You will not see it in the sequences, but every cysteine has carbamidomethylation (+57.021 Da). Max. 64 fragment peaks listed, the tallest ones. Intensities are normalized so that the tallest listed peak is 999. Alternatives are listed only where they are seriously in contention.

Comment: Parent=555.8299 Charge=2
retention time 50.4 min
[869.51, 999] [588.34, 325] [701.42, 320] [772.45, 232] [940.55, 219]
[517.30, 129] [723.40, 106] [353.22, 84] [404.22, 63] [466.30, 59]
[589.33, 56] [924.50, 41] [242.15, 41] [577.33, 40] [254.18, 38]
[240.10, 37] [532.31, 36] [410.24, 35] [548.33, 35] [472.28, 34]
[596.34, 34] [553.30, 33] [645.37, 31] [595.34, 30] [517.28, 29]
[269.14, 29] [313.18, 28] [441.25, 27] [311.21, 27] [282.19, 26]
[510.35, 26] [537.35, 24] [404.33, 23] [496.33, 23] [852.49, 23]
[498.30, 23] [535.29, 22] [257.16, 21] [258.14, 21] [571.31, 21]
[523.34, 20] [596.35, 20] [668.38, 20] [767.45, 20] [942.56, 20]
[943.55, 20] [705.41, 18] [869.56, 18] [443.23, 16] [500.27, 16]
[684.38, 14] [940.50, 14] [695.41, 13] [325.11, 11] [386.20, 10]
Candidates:
1) GIAPAIAIEQK, probability 0.99
Chemical formula: C50H87N13O15
Bonds covered: 6 of 10
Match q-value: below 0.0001
Observed mass: 1109.645 Da
What each peak is:
869.51  y8
588.34  y5
701.42  y6
772.45  y7
940.55  y9
517.30  y4
353.22  internal-IAPA
466.30  internal-PAIAI
242.15  b3
410.24  b5
257.16  y2-H2O
258.14  y2-NH3
571.31  y5-NH3
500.27  y4-NH3

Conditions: The sample originates from Flavobacterium johnsoniae. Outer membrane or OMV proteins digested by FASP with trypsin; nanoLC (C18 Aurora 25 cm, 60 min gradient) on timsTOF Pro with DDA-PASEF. Experimental condition: medium: CYE medium. Proteins were digested with trypsin. Data acquired on timsTOF Pro.